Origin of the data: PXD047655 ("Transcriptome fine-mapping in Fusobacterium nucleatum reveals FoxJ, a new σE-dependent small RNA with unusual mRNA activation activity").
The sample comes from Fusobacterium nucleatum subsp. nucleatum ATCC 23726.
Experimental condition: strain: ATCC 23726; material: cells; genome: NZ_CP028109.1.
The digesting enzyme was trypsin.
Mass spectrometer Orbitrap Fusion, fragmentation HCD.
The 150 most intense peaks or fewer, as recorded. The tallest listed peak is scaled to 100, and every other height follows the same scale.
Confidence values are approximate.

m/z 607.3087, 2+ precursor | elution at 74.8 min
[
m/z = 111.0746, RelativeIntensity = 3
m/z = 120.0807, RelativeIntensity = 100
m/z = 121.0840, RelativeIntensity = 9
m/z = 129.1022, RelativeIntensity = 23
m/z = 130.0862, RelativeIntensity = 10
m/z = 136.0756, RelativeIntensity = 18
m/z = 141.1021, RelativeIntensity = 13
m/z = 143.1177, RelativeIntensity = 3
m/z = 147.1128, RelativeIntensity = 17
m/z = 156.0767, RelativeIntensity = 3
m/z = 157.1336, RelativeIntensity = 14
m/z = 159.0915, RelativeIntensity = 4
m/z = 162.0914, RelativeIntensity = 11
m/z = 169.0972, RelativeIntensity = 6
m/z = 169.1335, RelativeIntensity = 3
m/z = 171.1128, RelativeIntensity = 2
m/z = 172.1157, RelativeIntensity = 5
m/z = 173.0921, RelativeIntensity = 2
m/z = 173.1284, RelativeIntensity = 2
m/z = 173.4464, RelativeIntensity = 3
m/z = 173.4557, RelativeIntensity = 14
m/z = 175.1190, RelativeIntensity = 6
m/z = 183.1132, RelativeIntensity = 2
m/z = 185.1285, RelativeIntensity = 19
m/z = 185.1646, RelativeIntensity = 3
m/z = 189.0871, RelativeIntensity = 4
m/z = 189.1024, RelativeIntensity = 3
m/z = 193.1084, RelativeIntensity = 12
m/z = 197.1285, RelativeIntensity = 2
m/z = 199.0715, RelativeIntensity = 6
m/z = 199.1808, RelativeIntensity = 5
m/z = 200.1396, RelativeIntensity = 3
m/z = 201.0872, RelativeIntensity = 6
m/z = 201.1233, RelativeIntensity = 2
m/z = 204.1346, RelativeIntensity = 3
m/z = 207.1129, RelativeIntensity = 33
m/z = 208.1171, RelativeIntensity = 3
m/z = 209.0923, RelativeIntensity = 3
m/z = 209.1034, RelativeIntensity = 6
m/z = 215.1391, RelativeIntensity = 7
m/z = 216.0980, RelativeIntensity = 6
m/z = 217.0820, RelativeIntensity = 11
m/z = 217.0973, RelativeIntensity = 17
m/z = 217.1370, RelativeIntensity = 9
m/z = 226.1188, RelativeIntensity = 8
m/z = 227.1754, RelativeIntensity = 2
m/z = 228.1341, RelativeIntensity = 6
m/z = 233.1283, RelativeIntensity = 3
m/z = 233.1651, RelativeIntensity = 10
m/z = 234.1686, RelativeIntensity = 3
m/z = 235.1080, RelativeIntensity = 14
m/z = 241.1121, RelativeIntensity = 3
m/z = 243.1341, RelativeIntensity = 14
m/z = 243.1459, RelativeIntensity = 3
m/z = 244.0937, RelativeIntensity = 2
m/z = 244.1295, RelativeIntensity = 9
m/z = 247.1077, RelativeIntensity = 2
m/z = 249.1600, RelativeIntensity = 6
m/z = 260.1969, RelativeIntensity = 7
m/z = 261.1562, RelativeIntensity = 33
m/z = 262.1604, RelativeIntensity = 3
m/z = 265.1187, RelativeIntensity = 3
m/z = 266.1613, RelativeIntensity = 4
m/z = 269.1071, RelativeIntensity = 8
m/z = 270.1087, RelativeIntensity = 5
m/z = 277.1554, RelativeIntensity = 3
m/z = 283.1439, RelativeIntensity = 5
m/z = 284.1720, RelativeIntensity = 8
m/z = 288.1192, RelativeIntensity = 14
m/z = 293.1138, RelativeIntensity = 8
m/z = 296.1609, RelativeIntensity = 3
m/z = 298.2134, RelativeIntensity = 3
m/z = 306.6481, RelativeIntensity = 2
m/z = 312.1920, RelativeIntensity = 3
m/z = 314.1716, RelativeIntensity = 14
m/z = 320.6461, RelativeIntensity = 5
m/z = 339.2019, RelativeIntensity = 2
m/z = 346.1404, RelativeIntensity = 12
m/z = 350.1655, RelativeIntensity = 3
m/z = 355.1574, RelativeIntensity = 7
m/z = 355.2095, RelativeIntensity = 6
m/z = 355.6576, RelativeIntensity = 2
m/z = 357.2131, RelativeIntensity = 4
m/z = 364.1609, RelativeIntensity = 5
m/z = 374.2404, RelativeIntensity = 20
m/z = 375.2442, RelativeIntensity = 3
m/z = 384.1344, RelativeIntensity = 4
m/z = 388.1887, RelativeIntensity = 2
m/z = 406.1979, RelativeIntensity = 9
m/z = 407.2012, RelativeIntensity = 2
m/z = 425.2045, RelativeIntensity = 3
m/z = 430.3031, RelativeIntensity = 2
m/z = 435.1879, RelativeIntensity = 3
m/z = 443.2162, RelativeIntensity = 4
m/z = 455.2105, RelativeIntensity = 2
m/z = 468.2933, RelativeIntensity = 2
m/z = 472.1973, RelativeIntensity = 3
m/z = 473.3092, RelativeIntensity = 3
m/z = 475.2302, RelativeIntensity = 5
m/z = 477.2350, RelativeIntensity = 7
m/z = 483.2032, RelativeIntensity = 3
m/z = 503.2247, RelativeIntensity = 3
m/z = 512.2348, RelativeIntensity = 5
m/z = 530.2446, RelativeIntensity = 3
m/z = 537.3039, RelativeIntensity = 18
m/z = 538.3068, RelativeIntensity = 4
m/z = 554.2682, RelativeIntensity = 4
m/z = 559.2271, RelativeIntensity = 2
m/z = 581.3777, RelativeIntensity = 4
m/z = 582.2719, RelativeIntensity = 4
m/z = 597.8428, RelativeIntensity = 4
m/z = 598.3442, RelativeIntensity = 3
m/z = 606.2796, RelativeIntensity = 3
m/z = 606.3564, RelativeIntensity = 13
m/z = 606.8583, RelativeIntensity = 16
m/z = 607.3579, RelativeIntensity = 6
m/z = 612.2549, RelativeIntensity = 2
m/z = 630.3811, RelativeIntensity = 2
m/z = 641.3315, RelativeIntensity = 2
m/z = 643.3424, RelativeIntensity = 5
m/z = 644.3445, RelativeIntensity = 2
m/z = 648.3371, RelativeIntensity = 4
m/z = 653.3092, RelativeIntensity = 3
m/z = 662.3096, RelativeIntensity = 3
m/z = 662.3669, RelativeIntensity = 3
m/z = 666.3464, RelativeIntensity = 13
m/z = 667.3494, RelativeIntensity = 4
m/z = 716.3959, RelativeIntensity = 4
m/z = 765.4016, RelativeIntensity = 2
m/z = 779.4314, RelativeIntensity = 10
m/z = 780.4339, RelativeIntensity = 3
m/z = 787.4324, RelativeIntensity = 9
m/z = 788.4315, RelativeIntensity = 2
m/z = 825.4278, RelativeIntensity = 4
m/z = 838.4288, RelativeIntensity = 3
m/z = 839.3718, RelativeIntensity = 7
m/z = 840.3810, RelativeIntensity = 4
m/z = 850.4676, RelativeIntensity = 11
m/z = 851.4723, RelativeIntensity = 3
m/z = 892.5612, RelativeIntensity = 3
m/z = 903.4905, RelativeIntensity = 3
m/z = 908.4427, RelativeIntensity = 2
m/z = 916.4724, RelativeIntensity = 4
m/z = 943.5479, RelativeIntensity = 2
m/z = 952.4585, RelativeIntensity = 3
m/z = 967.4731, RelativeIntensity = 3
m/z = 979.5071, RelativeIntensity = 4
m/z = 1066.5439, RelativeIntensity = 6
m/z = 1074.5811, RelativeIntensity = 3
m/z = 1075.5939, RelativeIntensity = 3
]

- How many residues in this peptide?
  10 residues long.

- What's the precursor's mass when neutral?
  Evaluating 2 × (m/z − 1.00728) gives 1212.603 Da.

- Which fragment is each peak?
  y_1 +K	147.1128
y_2 +N	261.1562
y_3 +I	374.2404
y_4 +Y	537.3039
y_5 +E	666.3464
y_6 +L	779.4314
y_7 +A	850.4676
y_8 +E	979.5071
y_9 +S	1066.5439
b_2 +FS	235.1080
b_4 +EA	435.1879
y_1-H2O	129.1022
y_1-NH3	130.0862
y_2-H2O	243.1459
y_2-NH3	244.1295
y_3-NH3	357.2131
y_5-H2O	648.3371
b_2-H2O	217.0973
b_3-H2O	346.1404
a_2	207.1129
internal AL-CO	157.1336
internal EA-CO	173.0921
internal AL	185.1285
internal SE-CO	189.0871
internal SE-H2O	199.0715
internal IN-CO	200.1396
internal EA	201.0872
internal LE-CO	215.1391
internal SE	217.0820
internal IN	228.1341
internal LE	243.1341
internal YI-CO	249.1600
internal EY-CO	265.1187
internal SEA-H2O	270.1087
internal YI	277.1554
internal SEA	288.1192
internal EY	293.1138
internal EAL-H2O	296.1609
internal EAL	314.1716
internal LEY-H2O	388.1887
internal LEY	406.1979
internal EALE	443.2162
internal ALEY	477.2350
imm F	120.0807
imm Y	136.0756
imm F 13C	121.0840
a_2 13C	208.1171
y_2 13C	262.1604
y_3 13C	375.2442
internal LEY 13C	407.2012
y_4 13C	538.3068
y_5 13C	667.3494
y_6 13C	780.4339
y_7 13C	851.4723

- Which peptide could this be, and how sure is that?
  FSEALEYINK 0.99

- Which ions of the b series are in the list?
  b2 and b4.

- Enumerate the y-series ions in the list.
  y1, y2, y3, y4, y5, y6, y7, y8 and y9.

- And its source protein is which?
  Tetratricopeptide repeat protein (HMPREF0397_1350, D5RDR5), residues 239 to 248.

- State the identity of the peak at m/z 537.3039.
  m/z 537.3039 is identified as y_4, representing the last 4 residues (YINK), charge 1+.